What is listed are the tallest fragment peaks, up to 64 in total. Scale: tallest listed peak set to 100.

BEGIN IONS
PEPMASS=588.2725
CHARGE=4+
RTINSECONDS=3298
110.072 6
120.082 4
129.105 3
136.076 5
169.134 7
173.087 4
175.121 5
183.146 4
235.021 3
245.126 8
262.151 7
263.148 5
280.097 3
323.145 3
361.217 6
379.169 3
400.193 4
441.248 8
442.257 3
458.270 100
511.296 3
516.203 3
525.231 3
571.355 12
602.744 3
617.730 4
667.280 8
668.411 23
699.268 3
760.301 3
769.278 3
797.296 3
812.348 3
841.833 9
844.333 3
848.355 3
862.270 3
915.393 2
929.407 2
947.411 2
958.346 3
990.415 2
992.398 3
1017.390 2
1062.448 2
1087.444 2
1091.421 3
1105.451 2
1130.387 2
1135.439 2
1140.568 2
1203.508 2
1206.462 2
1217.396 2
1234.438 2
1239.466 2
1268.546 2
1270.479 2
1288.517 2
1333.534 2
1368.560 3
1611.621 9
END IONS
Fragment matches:
175.121,y1 +R
262.151,y2 +S
361.217,y3 +V
458.270,y4 +P
571.355,y5 +L
668.411,y6 +P
1234.438,b8
617.730,b8++
1333.534,b9 +V
667.280,b9++
1611.621,b11 +YD
841.833,b12++ +A
245.126,y2-NH3
441.248,y4-NH3
862.270,b5-NH3
797.296,b11-H2O++
1206.462,a8
323.145,int NHA
525.231,int FVYD
110.072,imm. H
120.082,imm. F
136.076,imm. Y
Candidate: NEC[+305.0682]INHAFVYDAPLPVSR, leaning
Observed mass: 2349.061 Da

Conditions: The study asks how after-ripening, which reduces grain dormancy, changes phosphosignaling in barley embryos during water imbibition. Freshly harvested and after-ripened half-grains were imbibed for 0, 1, 3 and 10 h, and the phosphoproteomes of the dissected embryos were compared. Conditions of this sample: organism: Hordeum vulgare; strain: Golden Promise; material: embryo; extract: phosphopeptide enrichment (HAMMOC, titania). Digestion of the proteins employed trypsin. Instrument = TripleTOF 5600.